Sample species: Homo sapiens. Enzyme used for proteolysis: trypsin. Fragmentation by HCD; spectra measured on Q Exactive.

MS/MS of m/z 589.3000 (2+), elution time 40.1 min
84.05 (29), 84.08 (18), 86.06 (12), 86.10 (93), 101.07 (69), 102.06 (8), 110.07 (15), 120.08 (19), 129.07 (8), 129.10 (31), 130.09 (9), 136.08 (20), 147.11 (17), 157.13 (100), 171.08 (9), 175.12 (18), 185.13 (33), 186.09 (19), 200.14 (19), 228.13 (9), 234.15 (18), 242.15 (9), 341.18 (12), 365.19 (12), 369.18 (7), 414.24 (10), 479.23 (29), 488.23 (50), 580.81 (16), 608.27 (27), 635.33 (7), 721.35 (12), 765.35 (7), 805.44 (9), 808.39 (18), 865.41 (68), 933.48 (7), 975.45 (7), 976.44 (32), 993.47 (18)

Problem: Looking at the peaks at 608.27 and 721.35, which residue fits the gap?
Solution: Observed difference: 113.08. Matching residue: leucine or isoleucine (L/I). Residue mass: 113.08.

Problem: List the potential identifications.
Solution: ALQGSLENMSK, probability 99%

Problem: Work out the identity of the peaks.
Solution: 147.11 is y1, 234.15 is y2, 365.19 is y3, 479.23 is y4, 608.27 is y5, 721.35 is y6, 808.39 is y7, 865.41 is y8, 993.47 is y9, 185.13 is b2, 129.10 is y1-H2O, 130.09 is y1-NH3, 976.44 is y9-NH3, 488.23 is y9-H2O++, 157.13 is a2, 186.09 is int(QG), 242.15 is int(LQ), 84.05 is imm. E-H2O, 84.08 is imm. K-NH3, 86.10 is imm. L/I, 101.07 is imm. Q, 102.06 is imm. E

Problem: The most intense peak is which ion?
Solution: That peak, m/z 157.13, is a2: the first 2 residues (AL), charge 1+, minus CO.